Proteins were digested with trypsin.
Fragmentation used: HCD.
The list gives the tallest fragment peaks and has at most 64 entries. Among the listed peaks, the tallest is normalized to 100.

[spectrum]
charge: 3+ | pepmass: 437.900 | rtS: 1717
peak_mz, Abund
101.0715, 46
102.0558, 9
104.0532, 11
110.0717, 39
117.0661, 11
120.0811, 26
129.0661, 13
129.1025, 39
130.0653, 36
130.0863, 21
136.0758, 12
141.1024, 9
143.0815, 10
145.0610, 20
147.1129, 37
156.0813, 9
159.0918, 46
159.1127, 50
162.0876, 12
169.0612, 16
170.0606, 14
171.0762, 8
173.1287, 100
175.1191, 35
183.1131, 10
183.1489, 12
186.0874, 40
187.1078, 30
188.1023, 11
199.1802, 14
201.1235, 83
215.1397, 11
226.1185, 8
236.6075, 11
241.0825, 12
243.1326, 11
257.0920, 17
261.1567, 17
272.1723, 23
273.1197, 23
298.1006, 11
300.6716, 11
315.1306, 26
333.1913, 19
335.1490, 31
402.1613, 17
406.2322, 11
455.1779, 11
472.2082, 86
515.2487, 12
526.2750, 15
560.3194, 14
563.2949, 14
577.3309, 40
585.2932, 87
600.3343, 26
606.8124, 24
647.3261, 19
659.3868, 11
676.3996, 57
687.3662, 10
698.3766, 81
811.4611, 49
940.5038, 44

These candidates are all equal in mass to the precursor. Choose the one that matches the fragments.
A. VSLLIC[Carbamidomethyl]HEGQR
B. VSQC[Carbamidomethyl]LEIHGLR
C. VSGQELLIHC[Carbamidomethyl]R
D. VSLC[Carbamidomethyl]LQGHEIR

Answer: C (VSGQELLIHC[Carbamidomethyl]R).

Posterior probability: 0.99
Fragment ions:
101.0715,Imm-Q
102.0558,Imm-E
110.0717,Imm-H
159.1127,a2
175.1191,y1
187.1078,b2
226.1185,b3-H2O
236.6075,y3^2
273.1197,internal SGQ
315.1306,internal GQE
335.1490,y2
402.1613,internal SGQE
406.2322,y6^2
455.1779,y3-NH3
472.2082,y3
526.2750,y8-NH3^2
563.2949,y9^2
585.2932,y4
606.8124,y10^2
698.3766,y5
811.4611,y6
940.5038,y7